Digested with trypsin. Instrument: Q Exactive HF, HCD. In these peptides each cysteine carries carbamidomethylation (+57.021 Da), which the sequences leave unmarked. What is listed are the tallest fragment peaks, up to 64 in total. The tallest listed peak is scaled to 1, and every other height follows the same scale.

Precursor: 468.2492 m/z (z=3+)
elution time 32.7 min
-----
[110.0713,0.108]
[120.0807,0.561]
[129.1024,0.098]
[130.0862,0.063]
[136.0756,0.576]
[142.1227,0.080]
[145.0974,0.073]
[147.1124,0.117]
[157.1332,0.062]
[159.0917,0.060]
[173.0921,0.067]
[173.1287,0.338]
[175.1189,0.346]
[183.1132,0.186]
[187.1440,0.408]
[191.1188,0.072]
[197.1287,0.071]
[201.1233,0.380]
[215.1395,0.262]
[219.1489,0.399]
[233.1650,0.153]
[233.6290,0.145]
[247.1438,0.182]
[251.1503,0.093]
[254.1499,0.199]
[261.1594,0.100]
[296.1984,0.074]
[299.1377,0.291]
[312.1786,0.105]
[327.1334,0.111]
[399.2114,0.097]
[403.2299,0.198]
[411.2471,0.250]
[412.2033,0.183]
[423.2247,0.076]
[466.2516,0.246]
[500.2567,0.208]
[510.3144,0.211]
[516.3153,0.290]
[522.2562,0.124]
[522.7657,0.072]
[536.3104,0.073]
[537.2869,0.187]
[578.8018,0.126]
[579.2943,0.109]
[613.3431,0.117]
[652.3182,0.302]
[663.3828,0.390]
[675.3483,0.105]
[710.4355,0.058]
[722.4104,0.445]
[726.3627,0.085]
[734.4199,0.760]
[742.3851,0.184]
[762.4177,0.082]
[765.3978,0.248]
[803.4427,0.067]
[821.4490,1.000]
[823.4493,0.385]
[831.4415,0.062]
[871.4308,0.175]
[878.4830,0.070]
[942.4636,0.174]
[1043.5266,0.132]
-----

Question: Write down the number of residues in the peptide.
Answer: It contains 12 residues.

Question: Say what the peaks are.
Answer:
ion	m/z
y1 +R	175.1189
y2 +H	312.1786
y3 +S	399.2114
y4 +T	500.2567
y5 +L	613.3431
y6 +E	742.3851
y7 +E	871.4308
y8 +A	942.4636
y9++ +T	522.2562
y10++ +L	578.8018
b2 +VF	247.1438
a2	219.1489
immonium H	110.0713
immonium F	120.0807

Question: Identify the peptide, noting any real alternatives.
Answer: VFLTAEELTSHR
Certainty: 99%
Looks chimeric with: ISAFIVER (2+, m/z 467.77): b2 201.1233, y3 403.2299, y4 516.3153, y5 663.3828, y6 734.4199, y7 821.4490